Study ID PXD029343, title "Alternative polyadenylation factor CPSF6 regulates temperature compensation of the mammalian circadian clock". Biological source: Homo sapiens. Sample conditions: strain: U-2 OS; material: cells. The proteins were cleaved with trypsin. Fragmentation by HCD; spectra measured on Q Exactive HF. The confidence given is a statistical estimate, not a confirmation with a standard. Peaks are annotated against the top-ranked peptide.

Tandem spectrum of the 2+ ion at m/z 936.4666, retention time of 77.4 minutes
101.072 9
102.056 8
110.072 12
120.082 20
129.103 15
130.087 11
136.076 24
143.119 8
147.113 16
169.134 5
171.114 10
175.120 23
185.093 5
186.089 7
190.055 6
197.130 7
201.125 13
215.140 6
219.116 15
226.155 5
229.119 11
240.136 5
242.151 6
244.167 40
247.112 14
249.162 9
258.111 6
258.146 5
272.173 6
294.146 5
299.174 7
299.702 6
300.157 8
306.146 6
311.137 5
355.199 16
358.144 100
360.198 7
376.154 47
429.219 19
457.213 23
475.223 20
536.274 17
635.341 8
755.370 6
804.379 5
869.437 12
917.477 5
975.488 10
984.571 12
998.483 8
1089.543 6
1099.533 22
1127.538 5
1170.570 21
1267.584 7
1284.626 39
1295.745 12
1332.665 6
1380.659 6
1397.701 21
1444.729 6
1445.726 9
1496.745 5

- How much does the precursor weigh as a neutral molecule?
  A neutral mass of 1870.919 Da follows from (m/z − 1.00728) × 2.

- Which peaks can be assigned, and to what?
  y1 147.113 | y2 244.167 | y4 536.274 | y5 635.341 | y7 869.437 | y8 998.483 | y9 1099.533 | y10 1170.570 | y11 1284.626 | y12 1397.701 | b2 229.119 | b3 376.154 | b4 475.223 | y1-H2O 129.103 | y1-NH3 130.087 | y2-H2O 226.155 | y3-H2O 355.199 | y11-NH3 1267.584 | y12-NH3 1380.659 | b3-H2O 358.144 | b4-H2O 457.213 | b7-H2O 755.370 | a1 102.056 | a2 201.125 | internal-NA 186.089 | internal-VM(ox)-CO 219.116 | internal-VM(ox) 247.112 | internal-LNA 299.174 | internal-M(ox)VL 360.198 | imm(F) 120.082 | imm(Y) 136.076

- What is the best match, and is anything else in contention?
  EVM(ox)VLNATESFVYEPK
Assignment confidence: 99%

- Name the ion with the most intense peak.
  The peak at m/z 358.144 belongs to b3-H2O, i.e. the first 3 residues (EVM), charge 1+ after loss of water.

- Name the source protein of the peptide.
  Gamma-interferon-inducible protein 16 (IFI16, Q16666), residues 579 to 594.